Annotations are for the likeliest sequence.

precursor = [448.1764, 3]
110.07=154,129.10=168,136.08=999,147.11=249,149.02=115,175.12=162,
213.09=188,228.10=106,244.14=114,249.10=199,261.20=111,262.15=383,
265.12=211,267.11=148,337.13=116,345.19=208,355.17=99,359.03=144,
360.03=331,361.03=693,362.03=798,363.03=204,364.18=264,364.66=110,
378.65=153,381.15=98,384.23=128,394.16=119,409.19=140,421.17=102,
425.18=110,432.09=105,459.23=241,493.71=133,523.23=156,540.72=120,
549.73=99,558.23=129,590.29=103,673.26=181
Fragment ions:
175.12 y1
262.15 y2
409.19 y3
523.23 y4
558.23 b4
673.26 b5
337.13 b5++
244.14 y2-H2O
345.19 y3-CH4SO
459.23 y4-CH4SO
265.12 a2
381.15 internal-HQD
110.07 H immonium
136.08 Y immonium
Putative peptide: YEHQDM[Oxidation]NM[Oxidation]SR 0.99
Modified residues: oxidation on M6 and oxidation on M8; Monoisotopic mass: 1341.5078 Da; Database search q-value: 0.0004; Precursor neutral mass: 1341.507 Da; Residues whose order the peaks leave open: Y1-Q4

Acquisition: Recorded for this sample: organism: Saccharomyces cerevisiae. Proteolytic enzyme: trypsin. Precursor fragmentation: HCD.